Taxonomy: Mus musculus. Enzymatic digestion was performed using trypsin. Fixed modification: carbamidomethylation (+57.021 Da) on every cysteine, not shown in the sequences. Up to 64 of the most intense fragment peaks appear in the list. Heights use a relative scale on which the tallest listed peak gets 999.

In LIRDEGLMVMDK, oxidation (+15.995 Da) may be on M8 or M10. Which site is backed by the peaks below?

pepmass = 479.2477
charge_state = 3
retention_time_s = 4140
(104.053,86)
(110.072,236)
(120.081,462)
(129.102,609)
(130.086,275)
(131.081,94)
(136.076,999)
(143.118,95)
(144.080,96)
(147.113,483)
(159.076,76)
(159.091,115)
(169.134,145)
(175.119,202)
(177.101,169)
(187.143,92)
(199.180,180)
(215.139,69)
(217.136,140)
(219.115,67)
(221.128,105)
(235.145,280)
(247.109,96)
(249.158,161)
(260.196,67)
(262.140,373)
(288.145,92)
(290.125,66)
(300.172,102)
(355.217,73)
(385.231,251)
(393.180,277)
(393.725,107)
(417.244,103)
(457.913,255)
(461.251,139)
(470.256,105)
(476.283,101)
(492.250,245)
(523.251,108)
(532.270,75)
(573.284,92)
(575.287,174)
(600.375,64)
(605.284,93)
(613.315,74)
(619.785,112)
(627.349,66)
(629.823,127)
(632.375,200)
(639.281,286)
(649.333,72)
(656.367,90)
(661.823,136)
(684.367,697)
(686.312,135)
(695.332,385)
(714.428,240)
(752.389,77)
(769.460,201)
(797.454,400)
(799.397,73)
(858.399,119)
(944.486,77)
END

Site: M8. Peptide: LIRDEGLM[+15.9949]VMDK. Putting the modification on M8 matches y3 at 393.180, y4 at 492.250 and b8 at 944.486; putting it on M10 does not.

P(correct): 0.99
What each peak is: y1 = 147.113, y2 = 262.140, y3 = 393.180, y4 = 492.250, y5 = 639.281, y10++ = 605.284, y11++ = 661.823, b5 = 627.349, b6 = 684.367, b7 = 797.454, b8 = 944.486, y1-H2O = 129.102, y1-NH3 = 130.086, y5-CH4SO = 575.287, y10-CH4SO++ = 573.284, y11-CH4SO++ = 629.823, a2 = 199.180, a7 = 769.460, prec-CH4SO+++ = 457.913, imm. M = 104.053